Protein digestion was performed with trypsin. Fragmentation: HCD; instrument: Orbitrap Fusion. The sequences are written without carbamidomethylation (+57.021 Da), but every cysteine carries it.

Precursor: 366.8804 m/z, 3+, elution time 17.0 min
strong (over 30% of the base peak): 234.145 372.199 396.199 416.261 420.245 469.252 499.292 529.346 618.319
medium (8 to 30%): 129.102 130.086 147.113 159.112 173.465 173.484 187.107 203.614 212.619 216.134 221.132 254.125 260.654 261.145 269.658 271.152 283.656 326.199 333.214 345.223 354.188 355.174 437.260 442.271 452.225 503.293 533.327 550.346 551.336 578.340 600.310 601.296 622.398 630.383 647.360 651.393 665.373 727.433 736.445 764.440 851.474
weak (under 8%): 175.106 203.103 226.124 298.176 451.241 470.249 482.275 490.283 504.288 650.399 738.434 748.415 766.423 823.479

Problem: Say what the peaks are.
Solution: 420.245 = y4, 234.145 = y2, 372.199 = b3, 499.292 = y9^2, 469.252 = b4, 129.102 = y1-H2O, 216.134 = y2-H2O, 130.086 = y1-NH3, 630.383 = y6, 452.225 = b4-NH3, 147.113 = y1, 533.327 = y5, 442.271 = y8^2, 727.433 = y7, 333.214 = y3, 354.188 = b3-H2O, 159.112 = int SV-CO, 187.107 = int SV, 283.656 = b5^2, 355.174 = b3-NH3, 271.152 = int NR, 766.423 = b7, 748.415 = b7-H2O, 298.176 = int PIS, 451.241 = b4-H2O, 490.283 = y9-H2O^2, 226.124 = b4-H2O^2

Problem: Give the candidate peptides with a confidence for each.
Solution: {"TNRPPISVSK": "99%"}

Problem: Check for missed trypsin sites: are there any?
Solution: None.